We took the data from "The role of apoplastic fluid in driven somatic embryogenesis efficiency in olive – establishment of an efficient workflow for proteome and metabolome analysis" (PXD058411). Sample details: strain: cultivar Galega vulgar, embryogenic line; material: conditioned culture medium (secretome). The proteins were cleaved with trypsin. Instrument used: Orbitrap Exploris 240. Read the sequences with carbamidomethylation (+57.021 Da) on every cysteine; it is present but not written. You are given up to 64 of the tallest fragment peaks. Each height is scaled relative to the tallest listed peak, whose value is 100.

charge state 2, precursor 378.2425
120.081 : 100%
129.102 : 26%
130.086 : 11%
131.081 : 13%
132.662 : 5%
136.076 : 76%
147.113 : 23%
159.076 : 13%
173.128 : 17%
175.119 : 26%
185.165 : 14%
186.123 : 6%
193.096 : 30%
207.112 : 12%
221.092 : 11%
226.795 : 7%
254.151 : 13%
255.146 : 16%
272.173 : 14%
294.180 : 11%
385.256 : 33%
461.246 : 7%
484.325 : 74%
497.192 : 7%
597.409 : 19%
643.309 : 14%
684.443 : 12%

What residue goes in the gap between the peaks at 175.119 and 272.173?
Peak-to-peak difference 97.054; matches proline (P), residue mass 97.053.

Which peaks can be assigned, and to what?
a2 at 131.08, b2 at 159.08, y1 at 175.12, b3-H2O at 254.15, y2-NH3 at 255.15, y2 at 272.17, y3 at 385.26, y4 at 484.33, y5 at 597.41, y6 at 684.44

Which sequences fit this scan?
* ASIVLPR (confidence 0.99)